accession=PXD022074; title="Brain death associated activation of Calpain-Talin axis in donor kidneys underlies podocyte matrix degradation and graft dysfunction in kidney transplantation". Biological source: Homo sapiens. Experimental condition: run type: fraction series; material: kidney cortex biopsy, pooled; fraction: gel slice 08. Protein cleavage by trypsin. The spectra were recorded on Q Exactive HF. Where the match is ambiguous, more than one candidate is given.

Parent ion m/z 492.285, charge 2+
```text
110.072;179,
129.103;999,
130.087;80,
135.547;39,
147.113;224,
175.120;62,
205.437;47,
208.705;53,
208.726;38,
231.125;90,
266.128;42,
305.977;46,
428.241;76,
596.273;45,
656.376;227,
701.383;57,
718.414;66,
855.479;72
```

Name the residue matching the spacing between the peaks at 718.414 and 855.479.
The step is 137.065; histidine (H) has residue mass 137.059 and matches it.

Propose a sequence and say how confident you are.
KHQSDLKK, very strong

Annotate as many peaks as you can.
Imm-H	110.072
y1-H2O	129.103
y1-NH3	130.087
y1	147.113
y7++	428.241
b5	596.273
y6-NH3	701.383
y6	718.414
y7	855.479

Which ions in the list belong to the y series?
y1, y6 and y7.

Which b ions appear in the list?
b5.

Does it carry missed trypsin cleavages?
missed=2; after K1 and K7.